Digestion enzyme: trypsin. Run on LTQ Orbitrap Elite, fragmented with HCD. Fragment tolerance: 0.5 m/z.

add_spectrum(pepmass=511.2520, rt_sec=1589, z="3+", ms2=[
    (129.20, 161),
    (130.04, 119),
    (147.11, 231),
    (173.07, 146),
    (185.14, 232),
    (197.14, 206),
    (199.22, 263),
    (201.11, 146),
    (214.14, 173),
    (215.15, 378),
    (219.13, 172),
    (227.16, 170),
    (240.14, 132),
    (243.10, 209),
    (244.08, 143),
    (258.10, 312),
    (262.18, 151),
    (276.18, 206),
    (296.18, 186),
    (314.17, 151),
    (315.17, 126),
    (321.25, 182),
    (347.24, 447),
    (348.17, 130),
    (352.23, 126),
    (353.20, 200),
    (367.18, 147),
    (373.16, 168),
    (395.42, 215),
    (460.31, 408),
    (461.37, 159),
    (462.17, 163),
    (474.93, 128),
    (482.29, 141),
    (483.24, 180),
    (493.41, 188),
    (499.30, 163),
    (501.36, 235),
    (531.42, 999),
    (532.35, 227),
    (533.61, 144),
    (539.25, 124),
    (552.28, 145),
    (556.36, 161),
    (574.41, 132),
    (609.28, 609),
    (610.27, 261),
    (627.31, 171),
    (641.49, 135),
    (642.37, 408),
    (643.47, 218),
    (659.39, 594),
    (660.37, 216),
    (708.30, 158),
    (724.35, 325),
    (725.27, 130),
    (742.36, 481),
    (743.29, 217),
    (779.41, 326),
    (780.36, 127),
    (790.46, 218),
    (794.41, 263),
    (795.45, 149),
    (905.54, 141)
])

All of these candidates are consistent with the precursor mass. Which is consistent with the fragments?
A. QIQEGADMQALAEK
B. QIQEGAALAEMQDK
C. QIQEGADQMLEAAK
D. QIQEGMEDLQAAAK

A - QIQEGADMQALAEK. Matched b and y ions by option: 13 for A, 6 for B, 9 for C and 3 for D.

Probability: 0.99
Peak assignments: 147.11 -> y1 +K | 276.18 -> y2 +E | 347.24 -> y3 +A | 460.31 -> y4 +L | 531.42 -> y5 +A | 659.39 -> y6 +Q | 790.46 -> y7 +M | 905.54 -> y8 +D | 499.30 -> b4 | 556.36 -> b5 +G | 627.31 -> b6 +A | 742.36 -> b7 +D | 501.36 -> b9++ +MQ | 642.37 -> y6-NH3 | 352.23 -> b3-H2O | 353.20 -> b3-NH3 | 482.29 -> b4-NH3 | 539.25 -> b5-NH3 | 609.28 -> b6-H2O | 724.35 -> b7-H2O | 214.14 -> a2 | 461.37 -> y4 13C | 532.35 -> y5 13C | 643.47 -> y6-NH3 13C | 660.37 -> y6 13C | 725.27 -> b7-H2O 13C | 743.29 -> b7 13C